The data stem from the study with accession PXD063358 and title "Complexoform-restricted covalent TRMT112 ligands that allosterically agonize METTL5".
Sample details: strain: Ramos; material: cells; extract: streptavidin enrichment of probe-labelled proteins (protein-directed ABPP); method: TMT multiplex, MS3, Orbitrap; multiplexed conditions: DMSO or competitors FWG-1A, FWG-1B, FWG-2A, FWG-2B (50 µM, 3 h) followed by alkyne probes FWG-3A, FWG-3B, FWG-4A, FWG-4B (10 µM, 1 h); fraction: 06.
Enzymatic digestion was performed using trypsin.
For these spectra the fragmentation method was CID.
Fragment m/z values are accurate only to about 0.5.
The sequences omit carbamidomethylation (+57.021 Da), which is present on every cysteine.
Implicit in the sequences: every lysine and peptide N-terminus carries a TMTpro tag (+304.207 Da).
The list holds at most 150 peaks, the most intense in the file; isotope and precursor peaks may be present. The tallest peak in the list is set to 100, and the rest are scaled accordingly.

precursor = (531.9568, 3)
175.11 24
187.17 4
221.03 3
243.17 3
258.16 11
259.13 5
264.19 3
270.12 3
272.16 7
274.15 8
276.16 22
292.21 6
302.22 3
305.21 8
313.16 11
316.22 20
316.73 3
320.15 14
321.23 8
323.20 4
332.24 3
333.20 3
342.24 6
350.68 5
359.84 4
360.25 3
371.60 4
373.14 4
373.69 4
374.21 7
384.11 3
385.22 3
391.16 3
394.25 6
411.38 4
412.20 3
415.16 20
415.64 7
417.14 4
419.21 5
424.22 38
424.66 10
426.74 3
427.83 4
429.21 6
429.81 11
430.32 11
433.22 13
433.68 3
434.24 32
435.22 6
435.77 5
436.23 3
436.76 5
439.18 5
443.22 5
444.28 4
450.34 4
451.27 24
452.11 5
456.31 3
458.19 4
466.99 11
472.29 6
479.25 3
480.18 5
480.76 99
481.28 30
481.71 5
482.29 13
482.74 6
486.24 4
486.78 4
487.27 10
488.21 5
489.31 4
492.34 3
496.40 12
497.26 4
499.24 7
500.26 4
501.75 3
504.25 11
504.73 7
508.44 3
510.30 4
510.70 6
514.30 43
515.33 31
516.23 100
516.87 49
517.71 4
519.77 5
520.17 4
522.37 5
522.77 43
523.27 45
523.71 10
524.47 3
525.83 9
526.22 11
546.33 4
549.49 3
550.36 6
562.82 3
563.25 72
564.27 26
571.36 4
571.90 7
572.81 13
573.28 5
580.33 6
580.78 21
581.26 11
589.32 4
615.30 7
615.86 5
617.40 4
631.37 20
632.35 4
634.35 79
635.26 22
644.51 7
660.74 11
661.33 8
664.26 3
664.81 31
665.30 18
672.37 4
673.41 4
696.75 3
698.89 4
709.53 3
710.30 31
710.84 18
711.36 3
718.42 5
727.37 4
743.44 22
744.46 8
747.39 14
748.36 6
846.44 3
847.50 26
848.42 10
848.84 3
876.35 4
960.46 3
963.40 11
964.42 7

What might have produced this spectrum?
QVVSELAECVR
Probability: 99%

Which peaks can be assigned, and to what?
175.11 -> y1+, 274.15 -> y2+, 424.22 -> b5++, 433.22 -> b1+, 434.24 -> y3+, 435.22 -> y3+ isotope, 480.76 -> b6++, 514.30 -> b2-H2O+, 516.23 -> b7++, 526.22 -> parent-H2O+++, 563.25 -> y4+, 564.27 -> y4+ isotope, 581.26 -> y10++ or b8++, 631.37 -> b3+, 632.35 -> b3+ isotope, 634.35 -> y5+, 635.26 -> y5+ isotope, 661.33 -> b9++, 710.30 -> b10++, 718.42 -> b4+, 747.39 -> y6+, 748.36 -> y6+ isotope, 847.50 -> b5+, 848.42 -> b5+ isotope, 876.35 -> y7+, 963.40 -> y8+, 964.42 -> y8+ isotope

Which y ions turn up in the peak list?
y1, y2, y3, y4, y5, y6, y7 and y8.

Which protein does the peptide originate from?
Gem-associated protein 4 (GEMIN4, P57678), residues 374 to 384.